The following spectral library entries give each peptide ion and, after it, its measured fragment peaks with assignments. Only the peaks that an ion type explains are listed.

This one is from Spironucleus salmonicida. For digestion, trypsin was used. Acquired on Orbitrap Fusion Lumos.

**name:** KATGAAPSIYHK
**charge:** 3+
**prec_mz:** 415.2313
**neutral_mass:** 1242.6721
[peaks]
744.402|1.00 [y6]
726.393|0.12 [y6-H2O]
647.349|0.80 [y5]
598.297|0.27 [internal-PSIYH]
560.319|0.31 [y4]
501.245|0.23 [internal-SIYH]
500.283|0.81 [b6]
482.272|0.14 [b6-H2O]
472.289|0.36 [a6]
447.235|0.60 [y3]
429.246|0.91 [b5]
401.250|0.10 [a5]
372.705|0.56 [y6(2+)]
363.700|0.13 [y6-H2O(2+)]
301.150|0.39 [internal-ATGA]
301.129|0.35 [internal-YH]
298.176|0.09 [internal-PSI]
284.171|0.50 [y2]
273.134|0.08 [internal-YH-CO]
266.161|0.11 [y2-H2O]
230.113|0.06 [internal-ATG]
212.103|0.10 [internal-ATG-H2O]
200.139|0.10 [b2]
185.092|0.09 [internal-PS]
173.092|0.09 [internal-AT]
157.097|0.07 [internal-PS-CO]
147.113|0.12 [y1]
145.097|0.10 [internal-AT-CO]
136.076|0.05 [Y immonium]
129.102|0.86 [y1-H2O]
ID confidence: 0.99